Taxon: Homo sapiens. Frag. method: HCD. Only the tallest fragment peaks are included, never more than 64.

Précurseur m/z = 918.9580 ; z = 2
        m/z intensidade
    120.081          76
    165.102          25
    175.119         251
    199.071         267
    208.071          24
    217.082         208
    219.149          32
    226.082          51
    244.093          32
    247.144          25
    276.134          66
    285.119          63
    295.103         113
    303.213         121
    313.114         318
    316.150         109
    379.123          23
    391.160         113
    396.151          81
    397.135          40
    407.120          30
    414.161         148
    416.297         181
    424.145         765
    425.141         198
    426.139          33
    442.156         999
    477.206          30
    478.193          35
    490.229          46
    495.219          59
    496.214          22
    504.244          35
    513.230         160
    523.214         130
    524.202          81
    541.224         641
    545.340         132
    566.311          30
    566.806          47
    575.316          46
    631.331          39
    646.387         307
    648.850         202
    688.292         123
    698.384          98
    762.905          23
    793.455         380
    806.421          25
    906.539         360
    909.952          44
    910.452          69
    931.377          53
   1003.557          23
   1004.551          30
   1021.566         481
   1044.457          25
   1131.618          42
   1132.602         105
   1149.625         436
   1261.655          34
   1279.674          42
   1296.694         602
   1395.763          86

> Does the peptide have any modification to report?
Yes, modified as follows: cyclisation to pyroglutamate on the N-terminus.

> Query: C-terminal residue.
Arginine, i.e. R.

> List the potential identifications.
#1 (pyro)-QNSEVFQDLFTELKR (prob. 0.99)

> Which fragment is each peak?
120.081 (immonium F), 175.119 (y1), 199.071 (SE-H2O internal), 208.071 (b2-H2O), 217.082 (SE internal), 219.149 (VF-CO internal), 226.082 (b2), 244.093 (QD internal), 247.144 (VF internal), 276.134 (FQ internal), 285.119 (a3), 295.103 (b3-H2O), 303.213 (y2), 313.114 (b3), 316.150 (SEV internal), 391.160 (FQD internal), 414.161 (a4), 416.297 (y3), 424.145 (b4-H2O), 442.156 (b4), 490.229 (VFQD internal), 504.244 (EVFQ internal), 513.230 (a5), 523.214 (b5-H2O), 524.202 (b5-NH3), 541.224 (b5), 545.340 (y4), 566.311 (y9-H2O²⁺), 566.806 (y9-NH3²⁺), 575.316 (y9²⁺), 646.387 (y5), 648.850 (y10²⁺), 688.292 (b6), 698.384 (y11²⁺), 762.905 (y12²⁺), 793.455 (y6), 806.421 (y13²⁺), 906.539 (y7), 909.952 (parent-H2O²⁺), 910.452 (parent-NH3²⁺), 931.377 (b8), 1003.557 (y8-H2O), 1021.566 (y8), 1044.457 (b9), 1131.618 (y9-H2O), 1132.602 (y9-NH3), 1149.625 (y9), 1279.674 (y10-NH3), 1296.694 (y10), 1395.763 (y11)

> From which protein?
Glypican-6 (GPC6, Q9Y625), residues 134 to 148.

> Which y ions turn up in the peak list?
y1, y2, y3, y4, y5, y6, y7, y8, y9, y10, y11, y12 and y13.

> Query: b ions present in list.
b2, b3, b4, b5, b6, b8 and b9.